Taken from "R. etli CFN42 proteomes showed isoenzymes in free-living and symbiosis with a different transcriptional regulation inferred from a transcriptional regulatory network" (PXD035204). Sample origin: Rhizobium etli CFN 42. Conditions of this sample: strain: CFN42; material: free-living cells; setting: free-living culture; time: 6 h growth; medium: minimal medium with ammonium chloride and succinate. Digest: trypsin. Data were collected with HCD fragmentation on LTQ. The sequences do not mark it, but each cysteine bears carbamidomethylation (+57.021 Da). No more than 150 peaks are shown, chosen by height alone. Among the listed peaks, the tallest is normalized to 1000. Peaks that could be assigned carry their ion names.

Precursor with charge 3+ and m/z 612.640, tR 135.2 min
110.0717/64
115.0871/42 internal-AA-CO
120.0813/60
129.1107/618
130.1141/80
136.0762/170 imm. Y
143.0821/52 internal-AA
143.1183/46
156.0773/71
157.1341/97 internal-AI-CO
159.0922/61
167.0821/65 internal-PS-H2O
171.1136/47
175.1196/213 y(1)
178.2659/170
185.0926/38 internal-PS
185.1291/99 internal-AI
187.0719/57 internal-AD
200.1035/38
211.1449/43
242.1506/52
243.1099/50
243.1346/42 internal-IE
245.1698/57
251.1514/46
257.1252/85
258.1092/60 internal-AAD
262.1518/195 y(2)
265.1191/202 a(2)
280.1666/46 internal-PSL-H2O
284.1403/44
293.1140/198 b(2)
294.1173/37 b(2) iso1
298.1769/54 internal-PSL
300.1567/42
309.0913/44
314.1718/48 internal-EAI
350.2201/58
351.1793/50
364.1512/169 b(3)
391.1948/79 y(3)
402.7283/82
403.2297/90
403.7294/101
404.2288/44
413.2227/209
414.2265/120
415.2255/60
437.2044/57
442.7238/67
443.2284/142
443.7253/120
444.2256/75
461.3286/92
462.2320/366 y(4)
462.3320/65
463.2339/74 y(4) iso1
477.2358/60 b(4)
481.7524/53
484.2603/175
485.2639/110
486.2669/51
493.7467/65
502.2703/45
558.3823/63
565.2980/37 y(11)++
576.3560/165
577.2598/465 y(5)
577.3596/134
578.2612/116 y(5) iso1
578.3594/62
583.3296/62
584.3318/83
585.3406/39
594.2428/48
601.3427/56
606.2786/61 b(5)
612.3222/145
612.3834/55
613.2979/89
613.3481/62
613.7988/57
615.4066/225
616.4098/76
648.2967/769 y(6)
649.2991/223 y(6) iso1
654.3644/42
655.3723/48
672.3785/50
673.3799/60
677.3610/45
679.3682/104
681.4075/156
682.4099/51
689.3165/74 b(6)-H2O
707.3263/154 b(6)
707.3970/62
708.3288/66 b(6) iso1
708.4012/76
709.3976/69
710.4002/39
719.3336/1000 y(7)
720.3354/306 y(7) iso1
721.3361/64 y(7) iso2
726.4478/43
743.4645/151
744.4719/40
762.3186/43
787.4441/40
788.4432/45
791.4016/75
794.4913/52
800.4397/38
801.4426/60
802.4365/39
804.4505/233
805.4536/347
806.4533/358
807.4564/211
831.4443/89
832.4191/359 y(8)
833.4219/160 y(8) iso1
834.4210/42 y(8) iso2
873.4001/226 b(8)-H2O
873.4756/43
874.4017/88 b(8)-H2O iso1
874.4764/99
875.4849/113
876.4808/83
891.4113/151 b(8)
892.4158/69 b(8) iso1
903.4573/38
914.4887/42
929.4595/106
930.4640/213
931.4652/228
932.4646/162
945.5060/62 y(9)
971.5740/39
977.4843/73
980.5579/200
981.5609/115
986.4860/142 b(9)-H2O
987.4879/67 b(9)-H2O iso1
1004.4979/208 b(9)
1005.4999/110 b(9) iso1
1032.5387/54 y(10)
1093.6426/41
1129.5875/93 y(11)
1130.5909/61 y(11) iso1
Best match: YEAIETPSLLAADAESR, 99%
Mods: none; Elemental formula: C79H126N20O30; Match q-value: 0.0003; Species: Rhizobium etli; Residues whose order the peaks leave open: Y1-E2